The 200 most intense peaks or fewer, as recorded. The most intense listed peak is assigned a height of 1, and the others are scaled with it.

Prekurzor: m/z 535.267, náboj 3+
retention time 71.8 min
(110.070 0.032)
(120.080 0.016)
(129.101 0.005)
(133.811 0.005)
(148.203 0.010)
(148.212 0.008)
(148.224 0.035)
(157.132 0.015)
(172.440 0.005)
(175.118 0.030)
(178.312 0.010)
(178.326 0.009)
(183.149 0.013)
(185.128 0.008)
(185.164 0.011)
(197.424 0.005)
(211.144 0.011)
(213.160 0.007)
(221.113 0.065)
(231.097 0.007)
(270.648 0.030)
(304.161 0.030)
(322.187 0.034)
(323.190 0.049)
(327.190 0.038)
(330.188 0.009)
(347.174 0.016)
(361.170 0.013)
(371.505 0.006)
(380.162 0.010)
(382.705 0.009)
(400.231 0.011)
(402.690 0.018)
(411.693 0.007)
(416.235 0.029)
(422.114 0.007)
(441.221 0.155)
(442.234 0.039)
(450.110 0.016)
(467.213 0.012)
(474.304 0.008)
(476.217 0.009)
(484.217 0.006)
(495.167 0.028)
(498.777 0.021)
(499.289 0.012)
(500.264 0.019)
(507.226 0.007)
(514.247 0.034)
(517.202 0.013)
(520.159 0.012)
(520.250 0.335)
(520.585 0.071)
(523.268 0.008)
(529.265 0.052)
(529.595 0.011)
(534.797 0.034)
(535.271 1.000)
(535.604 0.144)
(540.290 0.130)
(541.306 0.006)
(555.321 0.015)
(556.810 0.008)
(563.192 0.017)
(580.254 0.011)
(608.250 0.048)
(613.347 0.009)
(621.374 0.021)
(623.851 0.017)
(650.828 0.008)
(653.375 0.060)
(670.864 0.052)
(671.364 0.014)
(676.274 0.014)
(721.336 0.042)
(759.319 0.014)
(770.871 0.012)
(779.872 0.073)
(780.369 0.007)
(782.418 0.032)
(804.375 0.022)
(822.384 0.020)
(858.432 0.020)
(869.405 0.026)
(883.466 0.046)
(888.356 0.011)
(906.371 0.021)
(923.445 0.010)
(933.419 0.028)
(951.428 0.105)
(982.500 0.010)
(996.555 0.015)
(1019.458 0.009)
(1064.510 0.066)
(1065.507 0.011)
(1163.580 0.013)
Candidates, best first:
1) C[Nethylmaleimide]EHLITELVHER - 99%
Molecular formula: C69H110N20O22S
Calculated monoisotopic mass: 1602.7824 Da
Matched intensity: 67%
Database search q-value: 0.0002
Fragment assignments: 535.27 -> p 3+, 441.22 -> y3, 535.60 -> p 3+ M+1, 540.29 -> y4, 951.43 -> b7, 1064.51 -> b8, 221.11 -> y3 2+, 653.38 -> y5, 529.27 -> p-H2O 3+, 608.25 -> b4, 883.47 -> y7, 721.34 -> b5, 442.23 -> y7 2+, 327.19 -> y5 2+, 110.07 -> imm. H, 782.42 -> y6, 270.65 -> y4 2+, 175.12 -> y1, 304.16 -> y2, 416.24 -> y10 3+, 495.17 -> b3, 933.42 -> b7-H2O, 804.38 -> b6-H2O, 498.78 -> y8 2+, 822.38 -> b6, 402.69 -> b6-H2O 2+, 623.85 -> y10 2+, 996.56 -> y8, 555.32 -> y9 2+, 361.17 -> b5 2+, 1163.58 -> b9, 467.21 -> b7-H2O 2+, 529.60 -> p-H2O 3+ M+1, 185.16 -> int LV-CO, 580.25 -> a4, 1065.51 -> b8 M+1, 476.22 -> b7 2+, 382.71 -> y6-H2O 2+, 523.27 -> y4-NH3, 650.83 -> b10 2+, 231.10 -> int TE, 213.16 -> int LV, 411.69 -> b6 2+

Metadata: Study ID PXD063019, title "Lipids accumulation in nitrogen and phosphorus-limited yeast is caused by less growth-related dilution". The study covers Yarrowia lipolytica and Rhodotorula toruloides. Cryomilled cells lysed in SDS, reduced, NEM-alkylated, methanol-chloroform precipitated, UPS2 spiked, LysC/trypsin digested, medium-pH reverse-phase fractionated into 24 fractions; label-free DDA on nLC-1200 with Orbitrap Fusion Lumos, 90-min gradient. Recorded for this sample: strain: IFO0880; material: cells; method: label-free data-dependent acquisition, Orbitrap Fusion Lumos. For digestion, trypsin was used. Fragmentation was carried out by HCD.